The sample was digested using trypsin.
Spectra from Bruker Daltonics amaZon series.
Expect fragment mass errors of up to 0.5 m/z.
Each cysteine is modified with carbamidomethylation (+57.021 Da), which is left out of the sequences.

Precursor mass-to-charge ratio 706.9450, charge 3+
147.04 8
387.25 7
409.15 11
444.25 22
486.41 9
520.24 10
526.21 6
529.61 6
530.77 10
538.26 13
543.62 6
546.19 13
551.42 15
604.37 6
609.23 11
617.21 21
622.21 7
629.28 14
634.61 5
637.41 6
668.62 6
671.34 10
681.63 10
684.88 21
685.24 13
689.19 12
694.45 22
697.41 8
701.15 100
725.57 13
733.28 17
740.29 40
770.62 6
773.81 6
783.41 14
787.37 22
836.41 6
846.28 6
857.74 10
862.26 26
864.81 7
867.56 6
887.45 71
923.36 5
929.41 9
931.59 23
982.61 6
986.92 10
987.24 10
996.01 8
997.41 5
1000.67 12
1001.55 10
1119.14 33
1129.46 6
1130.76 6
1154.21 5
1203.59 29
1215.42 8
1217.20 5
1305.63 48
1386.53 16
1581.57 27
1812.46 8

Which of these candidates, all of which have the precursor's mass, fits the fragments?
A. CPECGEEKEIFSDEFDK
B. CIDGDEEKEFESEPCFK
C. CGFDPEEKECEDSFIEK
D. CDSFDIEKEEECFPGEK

Choose A, CPECGEEKEIFSDEFDK.

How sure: 0.99
Assigned peaks:
y1 147.04
b3 387.25
y3 409.15
y7²⁺ 444.25
y4-H2O 520.24
y4 538.26
b9-H2O²⁺ 551.42
b5 604.37
b10²⁺ 617.21
y10²⁺ 629.28
b11-H2O²⁺ or b11-NH3²⁺ 681.63
y11-H2O²⁺ 684.88
prec-H2O³⁺ 701.15
b6 733.28
y6 740.29
b7 862.26
y7 887.45
b15²⁺ 929.41
y15²⁺ 931.59
b16²⁺ 987.24
y8 1000.67
y8 isotope 1001.55
b9 1119.14
y9 1129.46
b10-NH3 1215.42
y11 1386.53
b13 1581.57